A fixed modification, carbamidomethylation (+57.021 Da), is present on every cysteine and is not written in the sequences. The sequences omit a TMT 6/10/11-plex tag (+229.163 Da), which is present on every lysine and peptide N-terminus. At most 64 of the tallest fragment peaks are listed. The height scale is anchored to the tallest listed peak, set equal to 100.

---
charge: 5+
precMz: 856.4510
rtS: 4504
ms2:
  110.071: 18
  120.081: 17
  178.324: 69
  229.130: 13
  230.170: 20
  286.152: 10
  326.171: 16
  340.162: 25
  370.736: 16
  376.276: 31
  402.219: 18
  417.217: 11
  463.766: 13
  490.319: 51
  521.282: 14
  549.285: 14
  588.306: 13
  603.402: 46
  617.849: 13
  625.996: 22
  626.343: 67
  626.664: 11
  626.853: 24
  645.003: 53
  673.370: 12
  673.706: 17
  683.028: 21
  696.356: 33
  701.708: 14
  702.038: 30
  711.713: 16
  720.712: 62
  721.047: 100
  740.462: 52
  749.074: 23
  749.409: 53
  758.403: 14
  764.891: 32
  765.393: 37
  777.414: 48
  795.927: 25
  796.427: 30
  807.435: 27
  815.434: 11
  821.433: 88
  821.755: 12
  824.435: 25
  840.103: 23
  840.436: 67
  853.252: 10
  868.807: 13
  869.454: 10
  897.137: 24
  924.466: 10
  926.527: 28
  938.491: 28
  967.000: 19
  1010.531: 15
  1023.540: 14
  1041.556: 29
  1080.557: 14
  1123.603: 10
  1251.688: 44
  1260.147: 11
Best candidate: GDFFPPERPQQLPHGLGGIGMGLGPGGQPIDAN(+0.98)HLNK
Match confidence: 0.98
Modifications: deamidation on N33
Molecular formula: C186[13C]8H299N51[15N]2O54S
Calculated monoisotopic mass: 4277.2210 Da
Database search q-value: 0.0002
From protein: Heterogeneous nuclear ribonucleoprotein M (HNRNPM, P52272)
Location: 286-322
Organism: Homo sapiens
Neutral mass: 4277.219 Da
Order not fixed by the main ion series: G1-D2, P5-R8, P9-Q11, P13-H14, M21-G22, P25-Q28, P29-I30, A32-N33
What each peak is:
110.071 imm(H)
120.081 imm(F)
230.170 tag ion
286.152 int. ER
326.171 int. PID
340.162 int. PGGQ
370.736 y4^2+
376.276 y1
402.219 b2
463.766 y6^2+
490.319 y2
521.282 y7^2+
549.285 b3
588.306 b8^2+
603.402 y3
625.996 b14^3+
626.343 y9^2+
645.003 b15^3+
696.356 b4
701.708 b17^3+
702.038 b17^3+ isotope
720.712 b18^3+
721.047 b18^3+ isotope
740.462 y4
758.403 b19^3+
764.891 b11^2+
765.393 b11^2+ isotope
777.414 b20^3+
795.927 y13^2+
796.427 y13^2+ isotope
815.434 y14-18^2+
821.433 b12^2+
824.435 y14^2+
840.103 b22^3+
840.436 b22^3+ isotope
926.527 y6
938.491 b14^2+
967.000 b15^2+
1023.540 b16^2+
1041.556 y7
1080.557 b18^2+
1251.688 y9

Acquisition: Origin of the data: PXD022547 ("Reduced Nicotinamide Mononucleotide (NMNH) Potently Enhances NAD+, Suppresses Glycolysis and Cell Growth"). Sample from Homo sapiens. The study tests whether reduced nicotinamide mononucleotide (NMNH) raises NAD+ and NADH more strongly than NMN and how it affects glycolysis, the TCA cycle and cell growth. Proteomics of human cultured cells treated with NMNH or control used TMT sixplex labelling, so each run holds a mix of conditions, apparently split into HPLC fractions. Conditions of this sample: material: cultured cells. Proteins were digested with trypsin. Note that the data were acquired on Orbitrap Fusion Lumos with HCD fragmentation.